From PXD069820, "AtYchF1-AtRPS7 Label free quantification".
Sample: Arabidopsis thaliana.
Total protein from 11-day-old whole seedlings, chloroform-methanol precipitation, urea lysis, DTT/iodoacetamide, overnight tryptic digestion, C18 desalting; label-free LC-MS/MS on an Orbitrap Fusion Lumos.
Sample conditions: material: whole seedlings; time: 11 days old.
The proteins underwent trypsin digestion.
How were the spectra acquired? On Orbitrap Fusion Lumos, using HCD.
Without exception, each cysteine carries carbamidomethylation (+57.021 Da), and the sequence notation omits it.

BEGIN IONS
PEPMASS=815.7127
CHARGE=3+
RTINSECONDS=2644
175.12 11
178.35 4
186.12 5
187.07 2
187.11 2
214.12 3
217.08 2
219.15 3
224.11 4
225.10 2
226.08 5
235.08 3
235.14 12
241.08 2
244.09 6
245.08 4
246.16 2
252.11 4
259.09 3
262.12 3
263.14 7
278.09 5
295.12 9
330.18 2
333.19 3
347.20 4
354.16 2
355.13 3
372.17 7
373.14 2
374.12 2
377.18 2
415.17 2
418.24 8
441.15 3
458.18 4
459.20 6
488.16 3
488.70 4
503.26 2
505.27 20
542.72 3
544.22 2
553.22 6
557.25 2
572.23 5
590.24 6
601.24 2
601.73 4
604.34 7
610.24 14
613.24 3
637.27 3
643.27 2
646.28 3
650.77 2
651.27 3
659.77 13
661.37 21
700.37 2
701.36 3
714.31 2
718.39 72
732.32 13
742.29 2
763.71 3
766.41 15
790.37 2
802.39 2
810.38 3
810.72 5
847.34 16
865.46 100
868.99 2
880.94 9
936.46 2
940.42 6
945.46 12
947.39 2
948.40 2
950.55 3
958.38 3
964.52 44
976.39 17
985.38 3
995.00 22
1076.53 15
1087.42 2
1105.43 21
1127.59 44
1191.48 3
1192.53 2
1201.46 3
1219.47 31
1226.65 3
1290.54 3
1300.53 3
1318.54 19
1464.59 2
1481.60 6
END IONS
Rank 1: SFHSMAADEENVYVFGGVSATAR
Estimated probability: 0.99
Mods: none | Chemical formula: C106H157N29O36S | Matched intensity: 79% | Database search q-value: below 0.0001 | Measured neutral mass: 2444.116 Da
Fragment assignments:
175.12,y1
246.16,y2
347.20,y3
418.24,y4
505.27,y5
604.34,y6
661.37,y7
718.39,y8
865.46,y9
964.52,y10
1127.59,y11
1226.65,y12
372.17,b3
459.20,b4
590.24,b5
732.32,b7
847.34,b8
976.39,b9
488.70,b9²⁺
1105.43,b10
553.22,b10²⁺
1219.47,b11
610.24,b11²⁺
1318.54,b12
659.77,b12²⁺
1481.60,b13
330.18,y3-NH3
700.37,y8-H2O
701.36,y8-NH3
354.16,b3-H2O
572.23,b5-H2O
643.27,b6-H2O
714.31,b7-H2O
415.17,b8-H2O²⁺
958.38,b9-H2O
1087.42,b10-H2O
544.22,b10-H2O²⁺
1201.46,b11-H2O
601.73,b11-NH3²⁺
1300.53,b12-H2O
650.77,b12-H2O²⁺
651.27,b12-NH3²⁺
1464.59,b13-NH3
1191.48,a11
1290.54,a12
186.12,int. NV-CO
187.07,int. AD
187.11,int. VS
214.12,int. NV
217.08,int. DE-CO
225.10,int. HS
226.08,int. EN-H2O
235.14,int. VY-CO
241.08,int. EE-H2O
244.09,int. EN
245.08,int. DE
259.09,int. EE
262.12,int. FGG
263.14,int. VY
355.13,int. EEN-H2O
373.14,int. EEN
374.12,int. DEE
377.18,int. NVY
488.16,int. DEEN